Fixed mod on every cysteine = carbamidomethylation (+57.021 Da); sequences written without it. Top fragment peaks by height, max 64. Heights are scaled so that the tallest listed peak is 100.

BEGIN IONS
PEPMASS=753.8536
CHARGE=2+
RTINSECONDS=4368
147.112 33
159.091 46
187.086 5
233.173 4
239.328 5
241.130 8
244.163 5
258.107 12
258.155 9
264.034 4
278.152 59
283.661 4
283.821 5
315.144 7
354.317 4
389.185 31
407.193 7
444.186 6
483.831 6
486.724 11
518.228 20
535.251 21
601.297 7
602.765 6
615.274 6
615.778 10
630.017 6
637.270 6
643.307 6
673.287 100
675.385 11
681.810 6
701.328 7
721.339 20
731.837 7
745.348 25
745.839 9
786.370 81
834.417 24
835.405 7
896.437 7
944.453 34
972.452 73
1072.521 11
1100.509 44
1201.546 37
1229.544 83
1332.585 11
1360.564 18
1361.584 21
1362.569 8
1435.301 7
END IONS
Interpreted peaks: {"y1": 147.112, "W immonium": 159.091, "b2-NH3": 241.130, "internal-QE": 258.107, "b2": 258.155, "y2": 278.152, "internal-WQ": 315.144, "y3-H2O": 389.185, "y3": 407.193, "internal-WQE": 444.186, "b8^2": 486.724, "y4-NH3": 518.228, "y4": 535.251, "b10^2": 615.274, "b6": 673.287, "y5": 721.339, "prec-NH3^2": 745.348, "b7": 786.370, "y6": 834.417, "a8": 944.453, "b8": 972.452, "b9": 1100.509, "a10": 1201.546, "b10": 1229.544}
Possible identities:
* TREGNDLWQEMK (99%)
Monoisotopic mass: 1505.6933 Da
Share of listed intensity explained: 79%
Neutral mass: 1505.693 Da
Residues whose order the peaks leave open: T1-R2, E3-D6

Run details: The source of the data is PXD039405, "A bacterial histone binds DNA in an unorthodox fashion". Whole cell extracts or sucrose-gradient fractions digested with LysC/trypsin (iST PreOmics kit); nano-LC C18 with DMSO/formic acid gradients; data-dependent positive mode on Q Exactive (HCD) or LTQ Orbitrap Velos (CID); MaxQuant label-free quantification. Sample conditions: organism: Bdellovibrio bacteriovorus; material: cells; extract: whole cell extract; method: Q Exactive, HCD, 120 min gradient. Proteolysis: trypsin. Peptide fragmentation: HCD.